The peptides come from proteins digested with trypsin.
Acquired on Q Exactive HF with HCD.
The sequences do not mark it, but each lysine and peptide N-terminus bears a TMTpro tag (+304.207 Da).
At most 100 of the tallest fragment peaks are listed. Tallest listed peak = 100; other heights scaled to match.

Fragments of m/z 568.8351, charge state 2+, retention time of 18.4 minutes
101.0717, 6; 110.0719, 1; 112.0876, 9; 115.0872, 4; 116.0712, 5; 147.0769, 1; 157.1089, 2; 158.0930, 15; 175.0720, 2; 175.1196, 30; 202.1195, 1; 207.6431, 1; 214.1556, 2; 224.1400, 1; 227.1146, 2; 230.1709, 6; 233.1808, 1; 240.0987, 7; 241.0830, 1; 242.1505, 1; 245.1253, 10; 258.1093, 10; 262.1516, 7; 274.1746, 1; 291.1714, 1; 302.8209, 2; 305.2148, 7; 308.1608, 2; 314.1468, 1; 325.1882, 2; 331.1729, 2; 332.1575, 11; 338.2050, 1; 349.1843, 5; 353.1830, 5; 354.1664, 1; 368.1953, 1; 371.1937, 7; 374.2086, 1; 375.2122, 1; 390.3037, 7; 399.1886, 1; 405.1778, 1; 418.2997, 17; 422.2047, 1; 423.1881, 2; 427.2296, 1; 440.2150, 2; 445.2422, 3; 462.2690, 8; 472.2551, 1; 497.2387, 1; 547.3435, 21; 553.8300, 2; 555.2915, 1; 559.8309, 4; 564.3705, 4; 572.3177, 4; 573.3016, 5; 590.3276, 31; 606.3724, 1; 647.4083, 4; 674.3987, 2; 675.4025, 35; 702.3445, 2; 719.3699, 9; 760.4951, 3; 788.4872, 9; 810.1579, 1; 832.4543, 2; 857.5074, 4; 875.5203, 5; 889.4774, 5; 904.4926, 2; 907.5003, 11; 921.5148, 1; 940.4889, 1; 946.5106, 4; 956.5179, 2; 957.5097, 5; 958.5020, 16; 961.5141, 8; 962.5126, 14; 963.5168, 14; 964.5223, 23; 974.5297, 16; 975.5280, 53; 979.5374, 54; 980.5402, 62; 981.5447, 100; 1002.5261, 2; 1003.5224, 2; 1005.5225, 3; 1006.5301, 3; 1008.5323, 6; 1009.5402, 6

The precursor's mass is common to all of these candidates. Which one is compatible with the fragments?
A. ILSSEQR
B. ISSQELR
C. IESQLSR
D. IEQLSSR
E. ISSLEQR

Final answer: D, IEQLSSR. Matched ions (b and y): 3 for A, 3 for B, 7 for C, 11 for D and 3 for E.

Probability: 99%
Fragment ions: 175.1196 y1 | 262.1516 y2 | 349.1843 y3 | 462.2690 y4 | 590.3276 y5 | 719.3699 y6 | 418.2997 b1 | 547.3435 b2 | 675.4025 b3 | 788.4872 b4 | 875.5203 b5 | 157.1089 y1-H2O | 158.0930 y1-NH3 | 245.1253 y2-NH3 | 331.1729 y3-H2O | 332.1575 y3-NH3 | 445.2422 y4-NH3 | 572.3177 y5-H2O | 573.3016 y5-NH3 | 702.3445 y6-NH3 | 857.5074 b5-H2O | 390.3037 a1 | 647.4083 a3 | 760.4951 a4 | 559.8309 p-H2O++ | 353.1830 internal EQL-H2O | 371.1937 internal EQL | 101.0717 imm Q | 112.0876 imm R-NH3 | 305.2148 intact tag